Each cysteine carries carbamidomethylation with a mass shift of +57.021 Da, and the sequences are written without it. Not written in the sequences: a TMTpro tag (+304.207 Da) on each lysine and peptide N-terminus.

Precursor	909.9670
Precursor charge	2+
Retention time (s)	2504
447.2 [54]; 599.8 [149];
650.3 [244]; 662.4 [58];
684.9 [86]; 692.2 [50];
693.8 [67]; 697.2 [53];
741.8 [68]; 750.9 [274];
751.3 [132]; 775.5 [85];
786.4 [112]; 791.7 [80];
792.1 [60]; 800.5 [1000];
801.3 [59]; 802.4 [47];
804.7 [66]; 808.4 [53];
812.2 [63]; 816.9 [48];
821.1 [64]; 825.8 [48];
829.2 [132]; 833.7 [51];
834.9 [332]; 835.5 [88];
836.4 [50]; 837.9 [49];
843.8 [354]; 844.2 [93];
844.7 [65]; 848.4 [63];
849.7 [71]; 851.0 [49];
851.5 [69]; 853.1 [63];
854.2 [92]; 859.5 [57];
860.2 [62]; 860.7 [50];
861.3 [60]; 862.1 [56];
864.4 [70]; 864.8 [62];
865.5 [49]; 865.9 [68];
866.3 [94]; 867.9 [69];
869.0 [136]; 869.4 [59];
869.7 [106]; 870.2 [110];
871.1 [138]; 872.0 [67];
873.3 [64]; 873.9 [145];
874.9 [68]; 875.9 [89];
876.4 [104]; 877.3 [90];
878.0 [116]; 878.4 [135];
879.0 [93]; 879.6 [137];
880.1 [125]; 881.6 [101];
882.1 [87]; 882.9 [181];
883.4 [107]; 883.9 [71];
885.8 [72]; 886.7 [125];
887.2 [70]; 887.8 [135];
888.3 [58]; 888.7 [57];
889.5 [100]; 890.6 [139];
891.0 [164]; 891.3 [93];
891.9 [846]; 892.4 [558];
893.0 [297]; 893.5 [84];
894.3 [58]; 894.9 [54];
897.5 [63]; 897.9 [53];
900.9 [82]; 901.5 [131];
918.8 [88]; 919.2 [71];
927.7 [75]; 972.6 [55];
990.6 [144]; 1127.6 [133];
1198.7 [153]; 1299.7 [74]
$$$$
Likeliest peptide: AATNLQSHATSNVSN, probability 0.99
Monoisotopic mass: 1817.9192 Da
Explained intensity: 21%
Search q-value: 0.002
Neutral mass: 1817.919 Da
Stretches of unproven order: A1-A2, T3-N4, Q6-S7, S11-V13
Fragment annotation: 692.2 is y_7+; 829.2 is y_8+; 447.2 is b_2+; 662.4 is b_4+; 775.5 is b_5+; 990.6 is b_7+; 1127.6 is b_8+; 1198.7 is b_9+; 1299.7 is b_10+; 800.5 is b_13++; 843.8 is b_14++; 886.7 is b_6-NH3+; 972.6 is b_7-H2O+; 900.9 is p-H2O++

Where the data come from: Source organism: Streptomyces formicae. Protein cleavage by trypsin. Acquisition details: instrument Orbitrap Eclipse, fragmentation CID. The fragment scans are low resolution (about ±0.5 m/z).